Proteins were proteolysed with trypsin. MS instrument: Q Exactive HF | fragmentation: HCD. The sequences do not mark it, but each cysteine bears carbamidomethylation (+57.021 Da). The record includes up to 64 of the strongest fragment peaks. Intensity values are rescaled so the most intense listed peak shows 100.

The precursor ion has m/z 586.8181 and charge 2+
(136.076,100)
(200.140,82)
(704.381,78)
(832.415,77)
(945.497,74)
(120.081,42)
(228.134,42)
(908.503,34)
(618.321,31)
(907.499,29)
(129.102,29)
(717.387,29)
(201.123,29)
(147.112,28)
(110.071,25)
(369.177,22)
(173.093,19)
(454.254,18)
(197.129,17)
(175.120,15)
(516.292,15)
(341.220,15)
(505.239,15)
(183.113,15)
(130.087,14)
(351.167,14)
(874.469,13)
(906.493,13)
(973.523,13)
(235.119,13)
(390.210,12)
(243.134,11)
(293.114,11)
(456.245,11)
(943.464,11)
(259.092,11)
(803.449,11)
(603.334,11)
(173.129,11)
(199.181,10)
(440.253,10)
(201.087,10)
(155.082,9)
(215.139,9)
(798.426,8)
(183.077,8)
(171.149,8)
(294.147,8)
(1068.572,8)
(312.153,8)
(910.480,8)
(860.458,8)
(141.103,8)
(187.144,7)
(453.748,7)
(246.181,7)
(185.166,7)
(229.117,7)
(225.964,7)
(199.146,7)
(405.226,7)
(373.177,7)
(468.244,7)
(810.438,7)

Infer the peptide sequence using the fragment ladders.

The precursor at m/z 586.8181, charge 2+, has a neutral mass of 1171.622 Da.

y series | from C-terminus | start H2O + H+ (19.018):
y1 175.120: +156.102 = R
y3 390.210: +215.090 = maybe N + T, or Q + S; order not shown
y4 505.239: +115.029 = D
y5 618.321: +113.082 = L/I
y6 717.387: +99.066 = V
y7 832.415: +115.028 = D
y8 945.497: +113.082 = L/I
MH+ - last y ion: 227.13 = maybe A + R, or L/I + N, or Q + V; order not shown

b-ion series, N-terminus onward, starting at 1.007 (a proton):
b2 228.134: +227.127 = maybe A + R, or L/I + N, or Q + V; order not shown
b3 341.220: +113.086 = L/I
b4 456.245: +115.025 = D

That gives (227.127 Da)LDVLD(215.090 Da)R; these steps do not settle the rest. Any L could be I.

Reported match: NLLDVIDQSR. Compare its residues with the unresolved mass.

NL weighs 227.127, for the gap of 227.127.
QS weighs 215.091, for the gap of 215.090.
Whole peptide: calculated 1171.620 Da, measured 1171.622.

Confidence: 0.99
Peak identities:
175.12  y1
200.14  a2
228.13  b2
341.22  b3
373.18  y3-17
390.21  y3
456.25  b4
505.24  y4
618.32  y5
717.39  y6
832.42  y7
945.50  y8